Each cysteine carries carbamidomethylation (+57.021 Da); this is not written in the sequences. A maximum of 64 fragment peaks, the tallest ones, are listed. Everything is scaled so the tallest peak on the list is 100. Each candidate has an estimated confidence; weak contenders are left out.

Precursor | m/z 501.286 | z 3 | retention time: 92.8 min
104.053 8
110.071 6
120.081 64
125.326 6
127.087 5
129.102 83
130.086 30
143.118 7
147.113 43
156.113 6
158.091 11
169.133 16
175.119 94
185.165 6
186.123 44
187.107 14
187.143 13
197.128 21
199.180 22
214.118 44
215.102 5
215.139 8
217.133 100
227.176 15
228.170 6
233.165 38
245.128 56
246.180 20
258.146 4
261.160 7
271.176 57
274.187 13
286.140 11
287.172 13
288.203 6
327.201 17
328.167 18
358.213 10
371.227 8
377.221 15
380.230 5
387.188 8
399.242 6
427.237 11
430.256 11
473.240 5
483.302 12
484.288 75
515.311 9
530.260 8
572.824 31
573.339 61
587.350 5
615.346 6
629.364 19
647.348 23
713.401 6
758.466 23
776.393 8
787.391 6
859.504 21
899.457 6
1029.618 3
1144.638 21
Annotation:
147.113: y1 +K
573.339: y5
287.172: y5(2+)
859.504: y8 +SKA
430.256: y8(2+)
530.260: b4
129.102: y1-H2O
130.086: y1-NH3
258.146: y2-NH3
Best hit: WTELLSKAAARQK
Confidence in the match: very likely
Next best: -
Modified residues: none
Explained intensity: 20%
Bond coverage: 4 of 12
Protein: Microtubule-actin cross-linking factor 1, isoforms 6/7 (MACF1, O94854)
Position in protein: 1561-1573
Observed mass: 1500.836 Da
Residues the ladder does not order: W1-L4, S6-A8, A9-Q12

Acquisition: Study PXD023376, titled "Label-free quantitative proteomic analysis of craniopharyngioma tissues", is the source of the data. This sample is of Homo sapiens origin. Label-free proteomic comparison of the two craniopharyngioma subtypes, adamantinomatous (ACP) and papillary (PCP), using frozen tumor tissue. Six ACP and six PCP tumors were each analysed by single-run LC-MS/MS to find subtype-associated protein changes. The sample: material: tumor tissue; clinical group: papillary craniopharyngioma. Enzymatic digestion was performed using trypsin. Acquisition details: instrument Q Exactive Plus, fragmentation HCD.